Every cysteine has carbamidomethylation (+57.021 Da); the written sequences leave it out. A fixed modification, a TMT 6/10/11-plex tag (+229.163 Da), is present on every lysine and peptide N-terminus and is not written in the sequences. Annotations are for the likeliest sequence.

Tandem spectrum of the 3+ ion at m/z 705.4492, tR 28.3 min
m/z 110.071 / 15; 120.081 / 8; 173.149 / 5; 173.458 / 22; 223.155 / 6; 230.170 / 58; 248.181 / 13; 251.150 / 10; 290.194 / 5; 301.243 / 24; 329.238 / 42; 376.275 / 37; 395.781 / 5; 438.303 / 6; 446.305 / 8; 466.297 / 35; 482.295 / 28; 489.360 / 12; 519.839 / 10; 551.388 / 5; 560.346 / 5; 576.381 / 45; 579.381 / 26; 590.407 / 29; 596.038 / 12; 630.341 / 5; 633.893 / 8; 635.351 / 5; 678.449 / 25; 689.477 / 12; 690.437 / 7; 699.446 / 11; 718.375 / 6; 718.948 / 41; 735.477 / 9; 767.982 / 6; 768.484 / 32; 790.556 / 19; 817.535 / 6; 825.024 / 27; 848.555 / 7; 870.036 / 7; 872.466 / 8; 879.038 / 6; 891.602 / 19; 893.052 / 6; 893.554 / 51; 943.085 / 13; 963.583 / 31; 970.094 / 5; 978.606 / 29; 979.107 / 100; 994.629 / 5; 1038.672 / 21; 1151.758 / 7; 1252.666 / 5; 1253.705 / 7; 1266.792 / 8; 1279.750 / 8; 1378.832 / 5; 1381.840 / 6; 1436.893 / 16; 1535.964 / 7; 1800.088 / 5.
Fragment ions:
110.071,H immonium
120.081,F immonium
223.155,HL-CO internal
230.170,intact tag
251.150,HL internal
290.194,b3++
301.243,a1
329.238,b1
376.275,y1
395.781,y3++
438.303,a2
446.305,y4++
466.297,b2
482.295,b7++
519.839,y5++
551.388,a3
576.381,y6++
579.381,b3
596.038,y12+++
633.893,y7++
678.449,b4
690.437,y8++
699.446,precursor-H2O+++
718.948,y9++
735.477,b5
768.484,y10++
790.556,y3
825.024,y11++
848.555,b6
870.036,b12++
891.602,y4
893.554,y12++
963.583,b7
1038.672,y5
1151.758,y6
1266.792,y7
1436.893,y9
1535.964,y10
Best match: VHLVGIDIFTGKK
Certainty: confident
Modified residues: only the fixed ones | Elemental formula: C91[13C]12H171N20[15N]3O23 | Monoisotopic mass: 2113.3232 Da | Mass error: +1.2 ppm | Intensity explained: 69% | Precursor neutral mass: 2113.326 Da

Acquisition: Biological source: Homo sapiens. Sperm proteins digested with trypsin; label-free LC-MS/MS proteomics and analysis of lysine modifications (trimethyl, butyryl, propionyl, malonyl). Recorded for this sample: material: sperm from semen; clinical group: normal. Protease for the digest: trypsin. The peptide ions were fragmented by HCD; the mass spectrometer was Orbitrap Fusion.